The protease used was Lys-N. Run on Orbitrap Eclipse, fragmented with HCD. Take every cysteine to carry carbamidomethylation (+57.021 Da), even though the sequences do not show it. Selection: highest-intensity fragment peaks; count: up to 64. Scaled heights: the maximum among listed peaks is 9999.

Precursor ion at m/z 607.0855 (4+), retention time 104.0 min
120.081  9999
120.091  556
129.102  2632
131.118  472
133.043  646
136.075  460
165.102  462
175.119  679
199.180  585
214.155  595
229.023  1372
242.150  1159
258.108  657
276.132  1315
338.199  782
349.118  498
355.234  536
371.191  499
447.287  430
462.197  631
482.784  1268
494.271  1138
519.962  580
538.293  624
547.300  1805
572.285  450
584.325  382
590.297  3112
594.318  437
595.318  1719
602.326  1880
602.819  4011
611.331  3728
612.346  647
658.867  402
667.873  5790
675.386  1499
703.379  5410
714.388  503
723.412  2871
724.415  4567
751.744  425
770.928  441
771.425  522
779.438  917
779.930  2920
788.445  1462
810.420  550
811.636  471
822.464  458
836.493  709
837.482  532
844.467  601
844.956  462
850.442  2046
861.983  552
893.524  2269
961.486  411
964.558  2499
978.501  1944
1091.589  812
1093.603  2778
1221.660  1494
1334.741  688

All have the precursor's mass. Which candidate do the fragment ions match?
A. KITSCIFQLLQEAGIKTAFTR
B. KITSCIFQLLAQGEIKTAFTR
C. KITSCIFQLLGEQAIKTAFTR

Best fit: A
In terms of matched b and y ions, the counts are 22 for A, 17 for B and 17 for C.

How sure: secure
Fragment assignments: 120.081 = immonium F | 133.043 = immonium C(cam) | 175.119 = y1 | 214.155 = int QL-CO | 242.150 = int QL | 258.108 = int QE | 276.132 = int FQ | 349.118 = int TSC | 355.234 = int QLL | 371.191 = int LQE | 462.197 = int ITSC | 482.784 = y9^2+ | 494.271 = y4 | 538.293 = y10-H2O^2+ | 547.300 = y10^2+ | 572.285 = b5-H2O | 590.297 = b5 | 595.318 = y5 | 602.326 = y11-H2O^2+ | 611.331 = y11^2+ | 658.867 = y12-H2O^2+ | 667.873 = y12^2+ | 675.386 = a6 | 703.379 = b6 | 723.412 = y6 | 724.415 = y13^2+ | 779.438 = y14-H2O^2+ | 779.930 = y14-NH3^2+ | 788.445 = y14^2+ | 836.493 = y7 | 850.442 = b7 | 861.983 = y15^2+ | 893.524 = y8 | 961.486 = b8-NH3 | 964.558 = y9 | 978.501 = b8 | 1091.589 = b9 | 1093.603 = y10 | 1221.660 = y11 | 1334.741 = y12